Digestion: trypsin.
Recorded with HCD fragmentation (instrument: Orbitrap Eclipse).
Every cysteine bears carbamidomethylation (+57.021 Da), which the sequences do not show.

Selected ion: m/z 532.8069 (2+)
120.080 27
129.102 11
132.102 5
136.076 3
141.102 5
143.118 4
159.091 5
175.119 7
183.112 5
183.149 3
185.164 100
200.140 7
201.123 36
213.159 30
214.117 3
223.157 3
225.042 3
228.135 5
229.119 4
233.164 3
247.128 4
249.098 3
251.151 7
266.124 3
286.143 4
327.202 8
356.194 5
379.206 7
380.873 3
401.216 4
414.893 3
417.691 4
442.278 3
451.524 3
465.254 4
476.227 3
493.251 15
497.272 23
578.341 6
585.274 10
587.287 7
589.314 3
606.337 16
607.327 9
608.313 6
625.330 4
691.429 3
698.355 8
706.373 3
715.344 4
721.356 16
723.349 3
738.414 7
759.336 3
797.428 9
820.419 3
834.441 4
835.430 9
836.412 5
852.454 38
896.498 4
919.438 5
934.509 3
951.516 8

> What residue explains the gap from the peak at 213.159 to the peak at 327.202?
It works out to 114.043, which fits asparagine (N) (residue mass 114.043).

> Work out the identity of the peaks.
132.102  y1 +L
247.128  y2 +D
497.272  y4 +HL
625.330  y5 +Q
738.414  y6 +L
852.454  y7 +N
951.516  y8 +V
213.159  b2 +LV
327.202  b3 +N
229.119  y2-H2O
834.441  y7-H2O
835.430  y7-NH3
185.164  a2
200.140  internal-NL-CO
214.117  internal-VN
223.157  internal-HL-CO
228.135  internal-NL
251.151  internal-HL
266.124  internal-QH
356.194  internal-NLQ
379.206  internal-LQH
493.251  internal-NLQH

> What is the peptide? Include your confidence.
LVNLQHLDL - firm

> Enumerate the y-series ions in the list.
y1, y2, y4, y5, y6, y7 and y8.

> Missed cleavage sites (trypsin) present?
None.

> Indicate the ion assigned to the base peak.
Peak m/z 185.164 -> a2: the first 2 residues (LV), charge 1+, minus CO.